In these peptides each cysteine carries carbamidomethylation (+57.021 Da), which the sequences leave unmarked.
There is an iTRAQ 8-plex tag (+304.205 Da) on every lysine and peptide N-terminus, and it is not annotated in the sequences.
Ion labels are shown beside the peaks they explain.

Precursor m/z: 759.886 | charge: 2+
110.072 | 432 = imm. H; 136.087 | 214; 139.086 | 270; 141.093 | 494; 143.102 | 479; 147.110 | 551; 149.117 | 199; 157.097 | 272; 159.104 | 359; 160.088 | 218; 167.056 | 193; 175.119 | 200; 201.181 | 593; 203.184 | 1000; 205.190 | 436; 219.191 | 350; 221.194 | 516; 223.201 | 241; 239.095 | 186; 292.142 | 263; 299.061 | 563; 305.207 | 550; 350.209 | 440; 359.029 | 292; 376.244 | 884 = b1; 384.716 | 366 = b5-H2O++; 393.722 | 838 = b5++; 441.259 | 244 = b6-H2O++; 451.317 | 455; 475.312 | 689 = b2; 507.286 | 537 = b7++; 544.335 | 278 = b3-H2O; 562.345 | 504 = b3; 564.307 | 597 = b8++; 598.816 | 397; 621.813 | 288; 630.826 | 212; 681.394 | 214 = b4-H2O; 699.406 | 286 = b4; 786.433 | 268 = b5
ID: AVSHSLNNCVN - confident, 99%
Chemical formula: C55[13C]7H103N20[15N]O21S | Cleavages seen: 7 of 10 | Termini: one end was not made by the enzyme | Order not fixed by the main ion series: L6-N7, C9-N11

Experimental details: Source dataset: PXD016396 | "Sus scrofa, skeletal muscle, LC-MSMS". Organism of origin: Sus scrofa domesticus. Sample conditions: run type: fraction series; strain: Duroc x Landrace x Large White crossbred; material: longissimus dorsi skeletal muscle; multiplexed diets: control (1.31% lysine), lysine deficiency (0.83% lysine), lysine rescue, pooled reference; fraction: 14. Proteolysis: trypsin. MS instrument: Orbitrap Fusion | fragmentation: HCD.